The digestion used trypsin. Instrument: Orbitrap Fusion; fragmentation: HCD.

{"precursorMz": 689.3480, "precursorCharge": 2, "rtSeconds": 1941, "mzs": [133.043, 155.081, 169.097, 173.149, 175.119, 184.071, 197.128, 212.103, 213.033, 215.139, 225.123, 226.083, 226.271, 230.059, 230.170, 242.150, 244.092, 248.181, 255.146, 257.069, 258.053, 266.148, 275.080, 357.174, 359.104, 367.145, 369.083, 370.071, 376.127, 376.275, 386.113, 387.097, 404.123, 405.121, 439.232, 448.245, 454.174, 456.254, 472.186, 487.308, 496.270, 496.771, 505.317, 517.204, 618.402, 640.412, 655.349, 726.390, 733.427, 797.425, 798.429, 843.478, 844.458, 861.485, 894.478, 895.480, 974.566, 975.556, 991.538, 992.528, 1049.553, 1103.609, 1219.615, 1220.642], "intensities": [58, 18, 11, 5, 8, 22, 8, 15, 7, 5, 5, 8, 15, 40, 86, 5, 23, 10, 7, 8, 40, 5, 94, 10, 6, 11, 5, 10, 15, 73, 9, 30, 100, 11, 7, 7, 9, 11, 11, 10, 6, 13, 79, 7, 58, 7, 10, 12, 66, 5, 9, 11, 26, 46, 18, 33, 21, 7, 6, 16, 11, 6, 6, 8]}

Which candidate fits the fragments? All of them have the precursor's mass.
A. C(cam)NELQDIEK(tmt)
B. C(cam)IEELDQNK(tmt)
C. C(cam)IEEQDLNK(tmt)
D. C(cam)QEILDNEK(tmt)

It's A: C(cam)NELQDIEK(tmt). Matched b and y ion counts: 10 for A, 1 for B, 1 for C and 2 for D.

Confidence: 99%
Interpreted peaks:
  133.043 a1
  226.083 int(NE-H2O)
  230.170 whole tag
  242.150 int(LQ)
  244.092 int(NE)
  257.069 b2-H2O
  258.053 b2-NH3
  275.080 b2
  357.174 int(NEL)
  376.127 a3
  376.275 y1
  386.113 b3-H2O
  387.097 b3-NH3
  404.123 b3
  487.308 y2-H2O
  505.317 y2
  517.204 b4
  618.402 y3
  733.427 y4
  843.478 y5-H2O
  844.458 y5-NH3
  861.485 y5
  974.566 y6
  1103.609 y7